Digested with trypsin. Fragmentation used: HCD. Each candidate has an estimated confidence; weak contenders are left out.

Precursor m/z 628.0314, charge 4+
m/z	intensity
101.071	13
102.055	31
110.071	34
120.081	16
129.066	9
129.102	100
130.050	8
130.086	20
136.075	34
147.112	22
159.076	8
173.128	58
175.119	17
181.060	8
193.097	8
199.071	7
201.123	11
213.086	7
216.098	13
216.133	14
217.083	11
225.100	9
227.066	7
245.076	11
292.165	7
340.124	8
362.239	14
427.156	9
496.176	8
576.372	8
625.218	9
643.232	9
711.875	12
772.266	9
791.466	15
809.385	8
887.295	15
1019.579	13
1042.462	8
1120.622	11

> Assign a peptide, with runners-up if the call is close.
DSHSSEEDEASSQTDLSQTISKK
Reliability: 90%

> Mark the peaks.
ion	m/z
imm(Q)	101.07
imm(E)	102.06
imm(H)	110.07
y1-H2O	129.10
y1-NH3	130.09
y1	147.11
b3	340.12
y3	362.24
b4	427.16
b5-H2O	496.18
y5	576.37
b6-H2O	625.22
b6	643.23
y13^2	711.88
b7	772.27
y7	791.47
b8	887.30
y9	1019.58
y10	1120.62